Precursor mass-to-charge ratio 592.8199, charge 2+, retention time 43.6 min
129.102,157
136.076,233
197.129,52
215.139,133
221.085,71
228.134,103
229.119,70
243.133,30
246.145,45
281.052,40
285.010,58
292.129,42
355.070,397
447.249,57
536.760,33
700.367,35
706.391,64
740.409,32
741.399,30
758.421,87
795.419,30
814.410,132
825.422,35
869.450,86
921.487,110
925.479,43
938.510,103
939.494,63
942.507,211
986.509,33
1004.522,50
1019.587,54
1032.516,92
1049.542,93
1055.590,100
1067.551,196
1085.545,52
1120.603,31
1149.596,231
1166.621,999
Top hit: ELKNKYYQV
Confidence in the match: 0.99
PTMs: none
Chemical formula: C55H85N13O16
Monoisotopic mass: 1183.6237 Da
Bond coverage: 6 of 8
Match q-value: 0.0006
Protein match: Guanylate-binding protein 2 (GBP2, P32456)
Location: 440-448
Protein's organism: Homo sapiens
Precursor neutral mass: 1183.625 Da
Order taken from the database: K5-Y7
Peak labels: immonium Y 136.076 | y7 942.507 | b8 1067.551 | a2 215.139 | y6 814.410 | b7-H2O 921.487 | y2-H2O 228.134 | y8 1055.590 | b8-H2O 1049.542 | b6-H2O 758.421 | y2-NH3 229.119 | b7 939.494 | y2 246.145 | y7-NH3 925.479 | y5 700.367 | b2 243.133

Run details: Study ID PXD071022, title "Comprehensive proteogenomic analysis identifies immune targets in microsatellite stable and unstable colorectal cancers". This sample is of Homo sapiens origin. The sample: material: primary tumor tissue (colon); clinical group: colorectal adenocarcinoma; extract: HLA class I peptides (W6/32 immunoprecipitation). Digestion: none; peptides measured without protease treatment. These spectra were measured on Orbitrap Ascend.